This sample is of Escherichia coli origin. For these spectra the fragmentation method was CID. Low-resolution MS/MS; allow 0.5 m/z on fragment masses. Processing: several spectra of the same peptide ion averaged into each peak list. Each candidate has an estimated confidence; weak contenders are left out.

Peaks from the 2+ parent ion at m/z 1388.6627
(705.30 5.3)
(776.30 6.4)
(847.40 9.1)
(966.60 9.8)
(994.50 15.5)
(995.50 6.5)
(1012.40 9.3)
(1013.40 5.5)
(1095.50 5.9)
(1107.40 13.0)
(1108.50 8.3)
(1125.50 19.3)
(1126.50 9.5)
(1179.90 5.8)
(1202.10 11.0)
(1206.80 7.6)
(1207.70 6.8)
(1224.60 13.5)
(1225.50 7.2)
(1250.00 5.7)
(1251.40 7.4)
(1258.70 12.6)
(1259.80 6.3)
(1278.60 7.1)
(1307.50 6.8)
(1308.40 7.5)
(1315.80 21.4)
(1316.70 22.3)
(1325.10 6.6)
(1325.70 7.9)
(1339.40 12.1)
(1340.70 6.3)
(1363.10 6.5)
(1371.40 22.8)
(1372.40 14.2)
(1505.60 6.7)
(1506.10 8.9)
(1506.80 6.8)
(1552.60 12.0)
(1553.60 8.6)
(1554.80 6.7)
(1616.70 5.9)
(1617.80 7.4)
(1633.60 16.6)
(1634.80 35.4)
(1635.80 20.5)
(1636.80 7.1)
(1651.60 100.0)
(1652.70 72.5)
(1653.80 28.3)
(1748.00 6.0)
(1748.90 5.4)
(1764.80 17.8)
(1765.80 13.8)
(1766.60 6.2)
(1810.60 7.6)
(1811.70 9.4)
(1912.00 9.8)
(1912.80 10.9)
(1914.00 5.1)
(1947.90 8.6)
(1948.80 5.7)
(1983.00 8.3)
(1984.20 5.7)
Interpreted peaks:
966.60 → y8
1095.50 → y9
1224.60 → y10
1339.40 → y11
1651.60 → y14
1764.80 → y15
1912.00 → y16
1983.00 → y17
1012.40 → b11
1125.50 → b12
1552.60 → b16
1810.60 → b18
1947.90 → b19
1202.10 → b23++
1258.70 → b24++
1633.60 → y14-H2O
1634.80 → y14-NH3
705.30 → b8-H2O
776.30 → b9-H2O
847.40 → b10-H2O
994.50 → b11-H2O
1107.40 → b12-H2O
1315.80 → b25++ or y24-H2O++
995.50 → b11-H2O 13C
1013.40 → b11 13C
1108.50 → b12-H2O 13C
1126.50 → b12 13C
1225.50 → y10 13C
1553.60 → b16 13C
1635.80 → y14-NH3 13C
1652.70 → y14 13C
1765.80 → y15 13C
1811.70 → b18 13C
1912.80 → y16 13C
1948.80 → b19 13C
1984.20 → y17 13C
Putative peptide: GAFAMGGMAAFIPSKDEEHNNQVLNK (0.99)
Modifications: none | Share of listed intensity explained: 69% | Residues whose order the peaks leave open: G1-A9, P13-K15, N20-V23, N25-K26